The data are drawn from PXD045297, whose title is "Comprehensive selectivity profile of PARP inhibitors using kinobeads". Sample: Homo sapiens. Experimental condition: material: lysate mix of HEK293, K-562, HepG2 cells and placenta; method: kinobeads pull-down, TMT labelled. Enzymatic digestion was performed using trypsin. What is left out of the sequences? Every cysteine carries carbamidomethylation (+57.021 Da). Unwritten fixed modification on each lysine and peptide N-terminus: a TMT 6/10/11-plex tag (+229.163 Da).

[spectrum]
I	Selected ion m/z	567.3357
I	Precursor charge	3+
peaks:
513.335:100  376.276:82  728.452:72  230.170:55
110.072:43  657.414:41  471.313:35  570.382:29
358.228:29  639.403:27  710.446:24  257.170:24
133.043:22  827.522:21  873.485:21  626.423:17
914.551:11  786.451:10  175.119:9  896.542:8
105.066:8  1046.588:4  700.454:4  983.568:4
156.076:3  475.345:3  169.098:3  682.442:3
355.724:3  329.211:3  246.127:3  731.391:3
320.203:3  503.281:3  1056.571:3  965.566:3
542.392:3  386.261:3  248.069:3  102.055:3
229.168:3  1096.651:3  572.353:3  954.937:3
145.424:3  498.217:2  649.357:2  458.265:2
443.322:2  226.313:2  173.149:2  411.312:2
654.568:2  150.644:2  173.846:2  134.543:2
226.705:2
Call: QIVSAVSCIHK [99%]
Mass error: -0.2 ppm; Matched intensity: 87%; Cleavages seen: 10 of 10; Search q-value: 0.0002; Protein: Serine/threonine-protein kinase Nek9 (NEK9, Q8TD19); Observed mass: 1698.985 Da; Order not fixed by the main ion series: none
Assignments: 376.28 y1, 513.34 y2, 257.17 y2^2+, 626.42 y3, 786.45 y4, 873.49 y5, 358.23 b1, 471.31 b2, 570.38 b3, 657.41 b4, 728.45 b5, 827.52 b6, 914.55 b7, 639.40 b4-H2O, 710.45 b5-H2O, 896.54 b7-H2O, 1056.57 b8-H2O, 443.32 a2, 542.39 a3, 700.45 a5, 248.07 internal SC, 110.07 imm. H, 133.04 imm. C(cam), 230.17 tag ion